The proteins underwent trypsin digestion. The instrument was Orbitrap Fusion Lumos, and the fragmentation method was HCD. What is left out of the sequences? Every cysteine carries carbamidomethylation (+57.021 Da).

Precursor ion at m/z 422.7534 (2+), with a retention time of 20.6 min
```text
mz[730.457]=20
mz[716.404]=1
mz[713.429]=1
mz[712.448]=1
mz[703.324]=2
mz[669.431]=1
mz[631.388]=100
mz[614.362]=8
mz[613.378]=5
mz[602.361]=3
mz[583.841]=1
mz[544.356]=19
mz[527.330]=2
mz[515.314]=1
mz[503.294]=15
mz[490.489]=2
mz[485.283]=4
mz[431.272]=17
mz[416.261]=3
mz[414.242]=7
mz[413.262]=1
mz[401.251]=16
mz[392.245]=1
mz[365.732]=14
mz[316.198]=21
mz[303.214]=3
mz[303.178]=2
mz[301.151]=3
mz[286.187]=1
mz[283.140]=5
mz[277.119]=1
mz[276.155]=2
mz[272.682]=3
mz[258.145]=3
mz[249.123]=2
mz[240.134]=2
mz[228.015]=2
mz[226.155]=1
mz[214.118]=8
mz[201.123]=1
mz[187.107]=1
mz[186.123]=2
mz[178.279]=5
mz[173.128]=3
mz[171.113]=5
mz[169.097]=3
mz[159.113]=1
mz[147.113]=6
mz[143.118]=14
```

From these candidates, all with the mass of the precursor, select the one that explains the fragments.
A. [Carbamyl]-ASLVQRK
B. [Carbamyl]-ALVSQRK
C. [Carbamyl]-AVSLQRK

C, which is [Carbamyl]-AVSLQRK.

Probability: 90%
Ion assignments:
ion	m/z
y1	147.113
internal VS-28	159.113
internal VS-18	169.097
internal SL-28	173.128
a2	186.123
internal VS	187.107
internal SL	201.123
b2	214.118
y4(2+)	272.682
b3-18	283.140
y2-17	286.187
b3	301.151
y2	303.214
y5(2+)	316.198
y6(2+)	365.732
y3-18	413.262
y3	431.272
internal SLQR	485.283
y4-17	527.330
y4	544.356
y5-18	613.378
y5-17	614.362
y5	631.388
y6-18	712.448
y6-17	713.429
y6	730.457